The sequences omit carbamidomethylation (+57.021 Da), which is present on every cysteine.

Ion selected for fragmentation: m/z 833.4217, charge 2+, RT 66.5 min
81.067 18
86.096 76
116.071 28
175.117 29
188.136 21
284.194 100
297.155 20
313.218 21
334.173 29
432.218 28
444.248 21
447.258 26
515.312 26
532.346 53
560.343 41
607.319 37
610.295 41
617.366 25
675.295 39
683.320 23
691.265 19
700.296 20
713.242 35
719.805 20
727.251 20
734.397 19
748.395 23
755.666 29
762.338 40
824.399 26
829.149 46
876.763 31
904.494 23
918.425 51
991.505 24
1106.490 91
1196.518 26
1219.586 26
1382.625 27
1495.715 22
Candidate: GILYLGMGVSGGEEGAR
P(correct): 0.50
Other possibilities: GLLYLGMGVSGGEEGAR - 0.50
Observed mass: 1664.829 Da
Peak identities (top candidate): {"y1": 175.12, "y4": 432.22, "y7": 675.30, "y8": 762.34, "y10": 918.43, "y12": 1106.49, "y13": 1219.59, "y13(2+)": 610.30, "y14": 1382.63, "y15": 1495.72, "b3": 284.19, "b4": 447.26, "b5": 560.34, "b6": 617.37, "b7": 748.40, "b9": 904.49, "y14-NH3(2+)": 683.32, "a5": 532.35, "prec-H2O(2+)": 824.40, "internal-YLG": 334.17, "imm(L/I)": 86.10}

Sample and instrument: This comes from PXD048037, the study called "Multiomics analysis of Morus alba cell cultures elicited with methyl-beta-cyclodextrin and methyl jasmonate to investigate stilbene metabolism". Taxon: Morus alba. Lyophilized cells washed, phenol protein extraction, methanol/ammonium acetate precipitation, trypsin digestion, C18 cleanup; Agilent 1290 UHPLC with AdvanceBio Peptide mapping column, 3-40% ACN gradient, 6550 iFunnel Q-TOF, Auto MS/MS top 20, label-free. Recorded for this sample: material: suspension culture cells; extract: total protein, phenol extraction, tryptic digest; time: 24 h. enzyme=trypsin. Acquisition: CID on 6550 iFunnel Q-TOF LC/MS.